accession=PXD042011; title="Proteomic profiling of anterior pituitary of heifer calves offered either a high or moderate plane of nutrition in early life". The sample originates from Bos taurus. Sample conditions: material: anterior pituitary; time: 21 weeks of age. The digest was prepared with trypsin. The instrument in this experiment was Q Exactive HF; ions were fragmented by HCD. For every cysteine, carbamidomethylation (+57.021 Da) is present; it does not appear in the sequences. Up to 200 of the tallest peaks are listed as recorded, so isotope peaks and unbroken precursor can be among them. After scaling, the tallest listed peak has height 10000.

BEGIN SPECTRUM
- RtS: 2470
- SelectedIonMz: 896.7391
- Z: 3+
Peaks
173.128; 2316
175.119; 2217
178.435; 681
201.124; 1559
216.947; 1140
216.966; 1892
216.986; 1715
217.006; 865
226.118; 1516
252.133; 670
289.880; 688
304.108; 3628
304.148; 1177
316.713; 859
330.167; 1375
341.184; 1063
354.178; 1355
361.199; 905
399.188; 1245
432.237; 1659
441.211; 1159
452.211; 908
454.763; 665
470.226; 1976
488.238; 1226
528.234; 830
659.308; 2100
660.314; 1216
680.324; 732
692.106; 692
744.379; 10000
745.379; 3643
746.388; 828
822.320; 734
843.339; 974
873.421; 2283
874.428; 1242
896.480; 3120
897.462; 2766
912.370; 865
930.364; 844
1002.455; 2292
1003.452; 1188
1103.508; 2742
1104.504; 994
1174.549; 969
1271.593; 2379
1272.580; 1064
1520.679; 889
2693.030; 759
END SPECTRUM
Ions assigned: y1 +R = 175.119; y2 +W = 361.199; y3 +A = 432.237; y6 +PSQ = 744.379; y7 +E = 873.421; y8 +E = 1002.455; y9 +T = 1103.508; y10 +A = 1174.549; y11 +P = 1271.593; b2 +SL = 201.124; b3 +E = 330.167; b5 +SA = 488.238; b4-H2O = 399.188; b5-H2O = 470.226; a2 = 173.128; int. PQ = 226.118; int. PQQ = 354.178; int. PQQS = 441.211; int. PATEE = 528.234; y6 M+1 = 745.379; y6 M+2 = 746.388; y7 M+1 = 874.428; y8 M+1 = 1003.452; y9 M+1 = 1104.504
Peptide: SLESAPQQSSAEDSPATEEPSQAWR (confidence 99%)
Mass error: +0.3 ppm | Share of listed intensity explained: 59% | Neutral mass: 2687.195 Da | Stretches of unproven order: S1-L2, S4-A5, P6-S14, P20-Q22